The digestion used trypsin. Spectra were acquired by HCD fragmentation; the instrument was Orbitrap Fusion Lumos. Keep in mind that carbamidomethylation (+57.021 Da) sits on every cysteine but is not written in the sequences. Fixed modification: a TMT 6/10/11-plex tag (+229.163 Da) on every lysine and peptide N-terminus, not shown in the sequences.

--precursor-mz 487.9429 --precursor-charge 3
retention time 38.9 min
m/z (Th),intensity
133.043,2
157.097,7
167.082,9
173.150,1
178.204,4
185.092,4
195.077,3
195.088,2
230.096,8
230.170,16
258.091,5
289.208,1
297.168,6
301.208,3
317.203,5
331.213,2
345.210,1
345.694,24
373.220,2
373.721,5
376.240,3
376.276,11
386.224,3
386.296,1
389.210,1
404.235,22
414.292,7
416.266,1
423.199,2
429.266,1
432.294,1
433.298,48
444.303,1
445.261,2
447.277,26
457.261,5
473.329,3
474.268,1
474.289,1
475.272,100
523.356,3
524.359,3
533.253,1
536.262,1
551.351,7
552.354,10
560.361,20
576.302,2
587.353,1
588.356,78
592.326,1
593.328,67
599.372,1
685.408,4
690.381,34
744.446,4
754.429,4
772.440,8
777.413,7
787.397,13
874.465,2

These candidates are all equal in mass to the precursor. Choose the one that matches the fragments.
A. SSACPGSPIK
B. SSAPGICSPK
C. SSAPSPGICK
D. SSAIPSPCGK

D, that is, SSAIPSPCGK.

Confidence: very strong
Fragment annotation:
  475.272 b3+
  588.356 b4+
  593.328 y3+
  433.298 y2+
  690.381 y4+
  447.277 a3+
  345.694 y4++
  404.235 b2+
  560.361 a4+
  230.170 whole tag
  376.276 y1+
  167.082 int. PS-H2O
  230.096 int. PC-CO
  772.440 b6+
  157.097 int. PS-CO
  777.413 y5+
  297.168 y3++
  457.261 b3-H2O+
  258.091 int. PC
  317.203 b1+
  185.092 int. PS
  744.446 a6+
  754.429 b6-H2O+
  685.408 b5+
  376.240 a2+
  386.224 b2-H2O+
  874.465 y6+
  133.043 imm(C(cam))
  576.302 y3-NH3+
  289.208 a1+
  389.210 y5++